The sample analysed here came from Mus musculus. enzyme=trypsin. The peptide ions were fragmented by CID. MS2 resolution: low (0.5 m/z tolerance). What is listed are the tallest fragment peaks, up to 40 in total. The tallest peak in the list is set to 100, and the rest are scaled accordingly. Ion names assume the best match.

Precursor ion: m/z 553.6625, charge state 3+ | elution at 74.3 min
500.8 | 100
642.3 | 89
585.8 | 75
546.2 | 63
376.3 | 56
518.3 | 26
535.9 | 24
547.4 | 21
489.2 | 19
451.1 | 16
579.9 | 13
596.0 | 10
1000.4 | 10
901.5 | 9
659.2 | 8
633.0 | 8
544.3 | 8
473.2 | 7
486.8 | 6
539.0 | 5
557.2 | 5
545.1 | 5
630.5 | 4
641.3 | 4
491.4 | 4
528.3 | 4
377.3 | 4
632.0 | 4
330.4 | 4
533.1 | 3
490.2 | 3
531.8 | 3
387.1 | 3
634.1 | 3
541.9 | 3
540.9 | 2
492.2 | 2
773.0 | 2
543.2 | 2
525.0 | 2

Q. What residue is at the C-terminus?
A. Lysine (K)

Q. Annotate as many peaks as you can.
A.
- 376.3: y1
- 489.2: y2
- 546.2: y3
- 659.2: y4
- 387.1: b5^2+
- 901.5: b6
- 451.1: b6^2+
- 1000.4: b7
- 500.8: b7^2+
- 557.2: b8^2+
- 585.8: b9^2+
- 642.3: b10^2+
- 641.3: y4-H2O
- 377.3: y1 iso1
- 490.2: y2 iso1

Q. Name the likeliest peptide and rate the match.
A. (+229.16)-DELGEQVLGLK(+229.16)
ID confidence: high, 99%

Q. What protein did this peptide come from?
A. E3 ubiquitin-protein ligase BRE1B (Rnf40, Q3U319), residues 808 to 818.

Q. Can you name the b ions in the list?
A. b5, b6, b7, b8, b9 and b10.

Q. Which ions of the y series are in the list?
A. y1, y2, y3 and y4.